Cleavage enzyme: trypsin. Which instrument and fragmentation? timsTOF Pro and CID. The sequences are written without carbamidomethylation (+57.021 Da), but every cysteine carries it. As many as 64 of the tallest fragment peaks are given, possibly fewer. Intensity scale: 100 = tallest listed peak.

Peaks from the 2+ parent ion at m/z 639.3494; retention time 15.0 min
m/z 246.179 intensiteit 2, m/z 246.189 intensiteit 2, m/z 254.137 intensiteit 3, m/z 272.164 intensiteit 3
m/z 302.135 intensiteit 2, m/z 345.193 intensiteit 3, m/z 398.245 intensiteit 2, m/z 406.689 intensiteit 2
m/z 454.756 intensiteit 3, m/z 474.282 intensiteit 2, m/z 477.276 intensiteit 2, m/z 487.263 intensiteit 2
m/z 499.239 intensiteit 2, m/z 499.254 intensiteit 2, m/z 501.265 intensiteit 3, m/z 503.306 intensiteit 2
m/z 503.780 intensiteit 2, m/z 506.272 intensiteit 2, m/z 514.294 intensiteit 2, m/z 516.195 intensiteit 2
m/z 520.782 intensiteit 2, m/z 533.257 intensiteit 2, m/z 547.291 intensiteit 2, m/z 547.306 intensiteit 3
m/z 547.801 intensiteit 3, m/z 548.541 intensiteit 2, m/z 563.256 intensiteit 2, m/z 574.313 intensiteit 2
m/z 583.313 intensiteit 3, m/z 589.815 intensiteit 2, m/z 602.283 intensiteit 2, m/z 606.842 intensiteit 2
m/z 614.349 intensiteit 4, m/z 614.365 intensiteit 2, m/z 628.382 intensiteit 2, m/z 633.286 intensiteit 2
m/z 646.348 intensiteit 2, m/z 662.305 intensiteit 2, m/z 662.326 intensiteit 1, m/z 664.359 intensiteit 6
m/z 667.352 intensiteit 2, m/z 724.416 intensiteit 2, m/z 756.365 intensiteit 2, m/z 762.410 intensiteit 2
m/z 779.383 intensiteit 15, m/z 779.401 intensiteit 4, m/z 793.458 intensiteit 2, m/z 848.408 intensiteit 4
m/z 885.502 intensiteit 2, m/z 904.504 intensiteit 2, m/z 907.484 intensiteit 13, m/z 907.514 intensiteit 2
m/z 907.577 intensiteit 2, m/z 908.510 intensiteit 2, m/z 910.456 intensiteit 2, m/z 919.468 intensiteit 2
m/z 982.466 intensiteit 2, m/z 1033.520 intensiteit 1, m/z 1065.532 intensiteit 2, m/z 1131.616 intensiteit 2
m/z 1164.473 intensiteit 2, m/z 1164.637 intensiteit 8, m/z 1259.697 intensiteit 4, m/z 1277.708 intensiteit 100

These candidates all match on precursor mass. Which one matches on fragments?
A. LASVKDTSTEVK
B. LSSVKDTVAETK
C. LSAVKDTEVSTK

Candidate A. Per candidate, the matched b and y ions number 8 for A, 1 for B and 6 for C.

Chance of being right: 0.99
Fragment assignments: 246.18 -> y_2 | 272.16 -> b_3 | 503.78 -> y_9²⁺ | 547.29 -> y_10²⁺ | 614.35 -> b_6 | 646.35 -> y_6-H2O | 664.36 -> y_6 | 779.38 -> y_7 | 907.48 -> y_8 | 1131.62 -> b_11 | 1164.64 -> y_11 | 1277.71 -> precursor